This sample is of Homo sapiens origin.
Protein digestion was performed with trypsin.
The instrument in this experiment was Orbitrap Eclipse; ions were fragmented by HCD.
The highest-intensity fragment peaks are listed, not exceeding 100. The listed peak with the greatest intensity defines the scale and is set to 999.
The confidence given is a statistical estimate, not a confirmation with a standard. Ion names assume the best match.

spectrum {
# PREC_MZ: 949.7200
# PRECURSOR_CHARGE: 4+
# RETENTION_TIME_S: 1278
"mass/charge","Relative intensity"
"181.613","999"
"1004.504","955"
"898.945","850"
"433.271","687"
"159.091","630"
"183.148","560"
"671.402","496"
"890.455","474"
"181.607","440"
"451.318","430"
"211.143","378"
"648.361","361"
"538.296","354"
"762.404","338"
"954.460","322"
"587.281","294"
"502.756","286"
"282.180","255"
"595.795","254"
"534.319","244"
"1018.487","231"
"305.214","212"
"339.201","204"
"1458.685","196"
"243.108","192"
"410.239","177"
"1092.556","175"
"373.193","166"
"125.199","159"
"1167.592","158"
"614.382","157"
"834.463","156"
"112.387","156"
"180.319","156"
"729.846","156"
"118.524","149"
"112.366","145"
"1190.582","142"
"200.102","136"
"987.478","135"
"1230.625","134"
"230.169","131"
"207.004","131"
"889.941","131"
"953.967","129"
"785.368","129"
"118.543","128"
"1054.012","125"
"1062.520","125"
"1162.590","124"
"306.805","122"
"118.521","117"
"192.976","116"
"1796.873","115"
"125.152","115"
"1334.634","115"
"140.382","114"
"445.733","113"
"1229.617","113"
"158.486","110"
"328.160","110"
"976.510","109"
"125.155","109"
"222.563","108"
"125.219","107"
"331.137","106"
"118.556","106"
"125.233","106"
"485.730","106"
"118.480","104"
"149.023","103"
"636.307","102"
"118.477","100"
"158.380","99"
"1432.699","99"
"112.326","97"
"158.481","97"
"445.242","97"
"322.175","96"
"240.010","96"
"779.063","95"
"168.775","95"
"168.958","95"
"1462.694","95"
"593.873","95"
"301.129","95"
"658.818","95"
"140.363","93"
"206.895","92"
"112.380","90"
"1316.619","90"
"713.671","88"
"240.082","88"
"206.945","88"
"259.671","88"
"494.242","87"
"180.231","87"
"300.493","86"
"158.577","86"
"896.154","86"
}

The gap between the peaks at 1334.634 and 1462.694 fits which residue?
Here the gap is 128.060, a match for glutamine (Q) with its residue mass of 128.059.

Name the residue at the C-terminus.
Residue: lysine (K).

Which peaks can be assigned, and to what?
451.318 -> y1 +K[+304.2071], 614.382 -> y2 +Y, 671.402 -> y3 +G, 834.463 -> y4 +Y, 1092.556 -> y7 +SGN, 1229.617 -> y8 +H, 1458.685 -> y11 +GGD, 729.846 -> y11^2, 1796.873 -> y14 +PLQ, 898.945 -> y14^2, 1062.520 -> y17^2 +AQQ, 1167.592 -> y19^2 +PI, 433.271 -> b1 +[+304.2071]-Q, 534.319 -> b2 +T, 648.361 -> b3 +N, 762.404 -> b4 +N, 890.455 -> b5 +Q, 1004.504 -> b6 +N, 1190.582 -> b7 +W, 1334.634 -> b9 +GS, 1462.694 -> b10 +Q, 785.368 -> y12-17^2, 889.941 -> y14-18^2, 953.967 -> y15-18^2, 954.460 -> y15-17^2, 1018.487 -> y16-17^2, 1054.012 -> y17-17^2, 987.478 -> b6-17, 1316.619 -> b9-18, 976.510 -> a6, 1162.590 -> a7, 183.148 -> int PI-28, 200.102 -> int AQ, 211.143 -> int PI, 243.108 -> int NQ, 282.180 -> int PIA, 301.129 -> int NW, 328.160 -> int AQQ, 331.137 -> int WGS, 339.201 -> int QPI, 410.239 -> int QPIA, 538.296 -> int PIAQQ, 159.091 -> W immonium, 305.214 -> whole tag, 1230.625 -> y8 isotope

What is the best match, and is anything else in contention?
1) [+304.2071]-QTNNQNWGSQPIAQQPLQGGDHSGNYGYK[+304.2071] (0.99)

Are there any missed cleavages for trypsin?
No.

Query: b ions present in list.
b1, b2, b3, b4, b5, b6, b7, b9 and b10.

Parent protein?
Heterogeneous nuclear ribonucleoprotein Q (SYNCRIP, O60506), residues 579 to 607.

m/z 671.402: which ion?
Ion: y3. m/z: 671.402. Corresponds to the last 3 residues (GYK), charge 1+.